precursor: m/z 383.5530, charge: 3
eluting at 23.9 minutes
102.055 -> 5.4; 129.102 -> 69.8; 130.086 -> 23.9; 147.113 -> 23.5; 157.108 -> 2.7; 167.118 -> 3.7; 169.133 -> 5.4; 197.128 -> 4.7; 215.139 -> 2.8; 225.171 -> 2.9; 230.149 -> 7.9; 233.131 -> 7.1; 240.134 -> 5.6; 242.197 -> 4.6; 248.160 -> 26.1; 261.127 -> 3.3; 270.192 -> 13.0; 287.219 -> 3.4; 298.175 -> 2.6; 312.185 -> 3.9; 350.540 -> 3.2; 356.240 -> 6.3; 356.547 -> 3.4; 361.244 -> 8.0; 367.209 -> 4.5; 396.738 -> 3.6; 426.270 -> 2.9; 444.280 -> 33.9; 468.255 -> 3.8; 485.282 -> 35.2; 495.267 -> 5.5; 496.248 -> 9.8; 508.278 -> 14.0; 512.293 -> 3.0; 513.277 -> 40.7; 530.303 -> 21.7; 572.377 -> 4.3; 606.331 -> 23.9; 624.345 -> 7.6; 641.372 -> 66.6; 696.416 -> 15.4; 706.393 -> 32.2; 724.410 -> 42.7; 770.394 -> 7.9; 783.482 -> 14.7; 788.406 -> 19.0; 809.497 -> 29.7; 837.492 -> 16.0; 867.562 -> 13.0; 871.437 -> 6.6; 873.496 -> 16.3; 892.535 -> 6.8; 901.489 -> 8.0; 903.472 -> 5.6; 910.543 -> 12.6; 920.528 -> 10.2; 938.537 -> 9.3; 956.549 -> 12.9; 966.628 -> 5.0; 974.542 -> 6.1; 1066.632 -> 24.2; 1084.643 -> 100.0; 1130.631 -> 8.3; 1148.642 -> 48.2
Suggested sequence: RLNEKM[+15.9949]ITK [confident, 99%]
Modified residues: oxidation on M6
Molecular formula: C48H89N15O15S
Theoretical neutral mass: 1147.6383 Da
Cleavages seen: 6 of 8
Source protein: Ankyrin repeat domain-containing protein 18A (ANKRD18A, Q8IVF6)
Location: 374-382
Organism: Homo sapiens
Observed mass: 1147.637 Da
Peak assignments: 129.102 y1-H2O, 641.372 b5, 1148.642 p, 724.410 b6-CH4SO, 513.277 b4, 485.282 a4, 444.280 y4-CH4SO, 248.160 y2, 130.086 y1-NH3, 147.113 y1, 788.406 b6, 873.496 a7, 837.492 b7-CH4SO, 508.278 y4, 270.192 b2, 496.248 b4-NH3, 938.537 b8-CH4SO, 901.489 b7, 361.244 y3, 230.149 y2-H2O, 770.394 b6-H2O, 624.345 b5-NH3, 356.240 a3, 495.267 b4-H2O, 102.055 immonium E, 242.197 a2, 367.209 b3-NH3, 572.377 y5-CH4SO, 312.185 b5-H2O²⁺

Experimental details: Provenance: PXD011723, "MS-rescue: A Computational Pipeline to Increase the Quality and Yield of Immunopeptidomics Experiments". Biological source: Homo sapiens. These peptides were analyzed without prior protease digestion. The mass spectrometer was Orbitrap Fusion Lumos.